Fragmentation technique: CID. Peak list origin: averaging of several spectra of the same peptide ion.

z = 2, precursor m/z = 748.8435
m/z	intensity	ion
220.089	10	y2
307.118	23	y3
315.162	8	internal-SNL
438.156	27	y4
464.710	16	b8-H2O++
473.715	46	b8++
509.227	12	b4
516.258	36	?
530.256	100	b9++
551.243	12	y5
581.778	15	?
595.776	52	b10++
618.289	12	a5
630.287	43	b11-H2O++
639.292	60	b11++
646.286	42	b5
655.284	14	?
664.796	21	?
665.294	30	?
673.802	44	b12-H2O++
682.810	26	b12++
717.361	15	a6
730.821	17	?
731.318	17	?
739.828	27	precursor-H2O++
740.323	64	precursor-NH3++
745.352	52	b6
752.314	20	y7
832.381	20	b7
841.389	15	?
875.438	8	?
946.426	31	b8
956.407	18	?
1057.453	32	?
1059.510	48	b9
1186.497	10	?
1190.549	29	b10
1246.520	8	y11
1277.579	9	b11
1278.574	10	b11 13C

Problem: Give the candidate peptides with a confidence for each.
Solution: HLEEHVSNLMSSN, probability 0.99

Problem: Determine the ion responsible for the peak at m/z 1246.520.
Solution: The annotation at m/z 1246.520 is y11, which stands for the last 11 residues (EEHVSNLMSSN), charge 1+.